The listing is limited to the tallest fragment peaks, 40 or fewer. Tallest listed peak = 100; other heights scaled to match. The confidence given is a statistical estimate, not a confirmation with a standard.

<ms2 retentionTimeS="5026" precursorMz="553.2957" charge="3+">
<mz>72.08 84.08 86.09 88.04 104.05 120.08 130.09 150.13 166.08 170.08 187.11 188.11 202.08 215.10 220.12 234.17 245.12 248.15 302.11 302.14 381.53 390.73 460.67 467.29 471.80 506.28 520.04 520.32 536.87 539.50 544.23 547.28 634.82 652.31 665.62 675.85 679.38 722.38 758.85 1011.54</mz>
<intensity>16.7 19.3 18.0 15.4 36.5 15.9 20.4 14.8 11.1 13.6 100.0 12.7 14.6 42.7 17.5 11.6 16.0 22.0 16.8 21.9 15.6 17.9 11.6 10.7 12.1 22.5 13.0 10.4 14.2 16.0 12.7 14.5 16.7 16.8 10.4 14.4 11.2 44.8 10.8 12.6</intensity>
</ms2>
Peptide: DVSTMIIWDLHVTK - low
Measured neutral mass: 1656.865 Da
Fragment ions: 1011.54 y8 | 506.28 y8^2+ | 722.38 y12^2+ | 215.10 b2 | 302.14 b3 | 130.09 y1-17 | 88.04 a1 | 187.11 a2 | 547.28 precursor-18^3+ | 302.11 internal-WD | 72.08 imm(V) | 84.08 imm(K-17) | 86.09 imm(L/I) | 104.05 imm(M)

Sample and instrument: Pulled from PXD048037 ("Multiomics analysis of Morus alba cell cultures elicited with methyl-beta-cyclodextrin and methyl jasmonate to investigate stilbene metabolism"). The sample derives from Morus alba. Sample conditions: material: suspension culture cells; extract: total protein, phenol extraction, tryptic digest; time: 48 h. The digesting enzyme was trypsin. The mass spectrometer used was 6550 iFunnel Q-TOF LC/MS, with CID as the fragmentation method.